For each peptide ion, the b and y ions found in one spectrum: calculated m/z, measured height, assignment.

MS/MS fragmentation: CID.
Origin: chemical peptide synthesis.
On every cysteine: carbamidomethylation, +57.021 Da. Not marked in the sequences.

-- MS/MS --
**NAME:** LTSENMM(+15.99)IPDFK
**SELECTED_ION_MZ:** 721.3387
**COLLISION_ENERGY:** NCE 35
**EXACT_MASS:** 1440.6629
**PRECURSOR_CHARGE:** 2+
m/z (Th)	I(rel)	ion
215.139	0.010	b_2
294.181	0.160	y_2
409.208	0.020	y_3
431.214	0.020	b_4
506.261	1.000	y_4
545.257	0.020	b_5
614.273	0.180	y_10++
619.345	0.130	y_5
664.797	0.040	y_11++
676.297	0.050	b_6
766.380	0.130	y_6
823.332	0.050	b_7
897.421	0.100	y_7
936.417	0.300	b_8
1011.464	0.150	y_8
1033.469	0.020	b_9
1140.506	0.040	y_9
1148.496	0.100	b_10
1227.538	0.170	y_10
1295.565	0.050	b_11

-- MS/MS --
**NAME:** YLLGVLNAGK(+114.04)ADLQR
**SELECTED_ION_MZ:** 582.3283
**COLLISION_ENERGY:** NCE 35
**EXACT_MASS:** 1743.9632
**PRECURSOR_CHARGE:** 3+
m/z (Th)	I(rel)	ion
277.155	0.120	b_2
390.239	0.020	b_3
416.262	0.010	y_3
486.765	0.010	y_8++
531.289	0.020	y_4
543.786	0.020	y_9++
546.329	0.030	b_5
600.328	0.130	y_10++
602.326	0.030	y_5
649.862	0.030	y_11++
659.413	0.010	b_6
678.373	0.170	y_12++
734.915	1.000	y_13++
791.457	0.020	y_14++

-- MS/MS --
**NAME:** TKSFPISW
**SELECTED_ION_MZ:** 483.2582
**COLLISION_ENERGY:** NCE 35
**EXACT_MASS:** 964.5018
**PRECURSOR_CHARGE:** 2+
m/z (Th)	I(rel)	ion
159.095	0.050	Imm-W
205.097	0.410	y_1
230.150	0.190	b_2
292.129	0.620	y_2
317.182	0.050	b_3
381.213	0.020	b_7++
405.213	0.080	y_3
432.734	0.030	y_7++
464.250	0.900	b_4
502.266	1.000	y_4
561.303	0.040	b_5
649.334	0.080	y_5
674.387	0.580	b_6
736.366	0.360	y_6
761.419	0.510	b_7

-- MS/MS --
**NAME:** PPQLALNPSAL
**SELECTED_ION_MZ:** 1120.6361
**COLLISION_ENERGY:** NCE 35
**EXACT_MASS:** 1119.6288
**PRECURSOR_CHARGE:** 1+
m/z (Th)	I(rel)	ion
323.171	0.010	b_3
387.224	0.030	y_4
436.255	0.150	b_4
507.293	0.210	b_5
620.377	0.460	b_6
734.420	1.000	b_7
798.472	0.010	y_8
831.472	0.070	b_8
918.504	0.070	b_9
926.531	0.070	y_9
989.541	0.380	b_10
1023.583	0.060	y_10

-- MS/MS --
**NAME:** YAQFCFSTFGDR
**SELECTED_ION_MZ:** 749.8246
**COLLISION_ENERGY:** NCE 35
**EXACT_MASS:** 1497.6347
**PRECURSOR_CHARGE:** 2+
m/z (Th)	I(rel)	ion
235.108	0.040	b_2
290.146	0.040	y_2
347.167	0.240	y_3
363.166	0.190	b_3
494.236	0.320	y_4
495.211	0.070	y_8++
510.235	0.190	b_4
595.283	0.300	y_5
632.774	0.710	y_10++
668.293	0.140	y_11++
670.265	0.220	b_5
682.315	0.680	y_6
817.334	0.240	b_6
829.384	0.600	y_7
904.366	0.120	b_7
989.415	0.850	y_8
1005.413	0.090	b_8
1136.483	1.000	y_9
1152.482	0.140	b_9
1209.503	0.040	b_10
1264.542	0.100	y_10
1324.530	0.060	b_11
1335.579	0.010	y_11

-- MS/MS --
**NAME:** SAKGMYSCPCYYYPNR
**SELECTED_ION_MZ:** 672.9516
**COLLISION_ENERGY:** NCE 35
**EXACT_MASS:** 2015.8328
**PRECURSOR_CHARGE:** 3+
m/z (Th)	I(rel)	ion
356.674	0.020	y_5++
363.168	0.010	b_7++
386.215	0.350	y_3
438.206	0.020	y_6++
443.183	0.030	b_8++
475.233	0.060	b_5
549.278	0.390	y_4
566.748	1.000	y_8++
571.725	0.110	b_10++
638.297	0.110	b_6
646.763	0.100	y_9++
653.257	0.270	b_11++
690.279	0.060	y_10++
712.341	0.410	y_5
725.329	0.160	b_7
734.788	0.250	b_12++
771.811	0.100	y_11++
816.320	0.290	b_13++
864.846	0.020	b_14++
865.842	0.060	y_13++
875.405	0.160	y_6
885.359	0.390	b_8
921.868	0.020	b_15++
929.889	0.030	y_14++
1035.435	0.030	y_7
1132.488	0.150	y_8
1142.443	0.020	b_10
1305.506	0.010	b_11

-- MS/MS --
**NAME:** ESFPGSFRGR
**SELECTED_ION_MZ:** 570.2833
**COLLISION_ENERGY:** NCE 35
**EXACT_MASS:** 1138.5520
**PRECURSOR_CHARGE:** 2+
m/z (Th)	I(rel)	ion
175.119	0.196	y_1
217.082	0.018	b_2
232.140	0.143	y_2
311.675	0.036	y_5++
340.185	0.036	y_6++
364.150	0.054	b_3
388.712	0.714	y_7++
454.717	0.107	b_8++
461.203	0.018	b_4
462.246	0.286	y_8++
483.227	0.071	b_9++
505.762	1.000	y_9++
518.225	0.107	b_5
535.310	0.125	y_4
605.257	0.107	b_6
622.342	0.054	y_5
679.363	0.107	y_6
776.416	0.214	y_7
908.426	0.107	b_8
965.448	0.161	b_9
1010.517	0.464	y_9

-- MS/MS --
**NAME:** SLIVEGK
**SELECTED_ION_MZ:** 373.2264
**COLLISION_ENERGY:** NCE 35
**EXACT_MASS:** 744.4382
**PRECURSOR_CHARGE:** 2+
m/z (Th)	I(rel)	ion
201.123	0.450	b_2
204.134	0.030	y_2
273.168	0.040	y_5++
314.207	0.140	b_3
333.177	0.030	y_3
413.276	0.020	b_4
432.245	0.310	y_4
542.318	0.020	b_5
545.329	1.000	y_5

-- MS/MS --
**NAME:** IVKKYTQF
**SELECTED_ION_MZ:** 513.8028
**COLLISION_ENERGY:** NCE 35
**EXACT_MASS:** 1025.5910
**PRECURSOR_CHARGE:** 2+
m/z (Th)	I(rel)	ion
166.086	0.325	y_1
213.160	0.250	b_2
235.178	0.338	b_4++
294.145	0.050	y_2
316.710	0.013	b_5++
341.255	0.025	b_3
367.234	0.025	b_6++
395.193	0.075	y_3
407.727	0.513	y_6++
431.263	0.300	b_7++
457.261	0.413	y_7++
469.350	0.062	b_4
558.256	0.038	y_4
632.413	0.237	b_5
686.351	0.263	y_5
733.461	0.100	b_6
814.446	1.000	y_6
861.519	0.163	b_7
913.514	0.100	y_7